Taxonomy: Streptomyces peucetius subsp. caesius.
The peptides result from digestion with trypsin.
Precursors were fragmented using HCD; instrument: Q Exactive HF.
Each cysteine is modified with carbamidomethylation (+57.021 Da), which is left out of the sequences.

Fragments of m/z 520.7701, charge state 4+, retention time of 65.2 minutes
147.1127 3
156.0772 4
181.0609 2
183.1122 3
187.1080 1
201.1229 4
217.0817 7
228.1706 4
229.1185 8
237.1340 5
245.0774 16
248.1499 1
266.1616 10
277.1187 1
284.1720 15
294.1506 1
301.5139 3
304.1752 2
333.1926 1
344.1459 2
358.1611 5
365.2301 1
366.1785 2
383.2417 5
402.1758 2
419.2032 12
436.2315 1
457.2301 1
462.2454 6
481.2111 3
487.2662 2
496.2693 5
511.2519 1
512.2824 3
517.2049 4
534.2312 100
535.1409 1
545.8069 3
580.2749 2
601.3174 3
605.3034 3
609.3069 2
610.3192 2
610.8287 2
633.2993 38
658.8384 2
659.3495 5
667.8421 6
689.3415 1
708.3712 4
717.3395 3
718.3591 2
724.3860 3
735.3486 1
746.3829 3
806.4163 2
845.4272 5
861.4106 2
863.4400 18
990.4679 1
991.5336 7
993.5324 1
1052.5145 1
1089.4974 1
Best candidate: RFDDVLDEVKGFFEVHK
Confidence: secure, 99%
PTMs: none | Error: +4.2 ppm | Bonds covered: 15 of 16 | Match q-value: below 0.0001
Fragment annotation: b4 534.2312; b5 633.2993; y7 863.4400; internal-DE 245.0774; y2 284.1720; b3 419.2032; y2-H2O 266.1616; internal-LD 229.1185; y8 991.5336; internal-DE-CO 217.0817; y11 2+ 667.8421; internal-LDE 358.1611; y3 383.2417; y5 659.3495; y7-H2O 845.4272; y8 2+ 496.2693; internal-VH 237.1340; b4-NH3 517.2049; internal-LD-CO 201.1229; internal-VK 228.1706; a5 605.3034; y10-H2O 2+ 601.3174; b6 746.3829; y9 2+ 545.8069; y4 512.2824; y1 147.1127; internal-GFFE 481.2111; y12 2+ 724.3860; y6 806.4163; b7 861.4106; b2 304.1752; internal-EVH 366.1785; internal-DEV 344.1459; y10 2+ 610.3192; b3-NH3 402.1758; y8-H2O 2+ 487.2662; b10 2+ 609.3069; y11-H2O 2+ 658.8384; internal-FE 277.1187; internal-VLDE 457.2301; internal-KGF 333.1926; y3-H2O 365.2301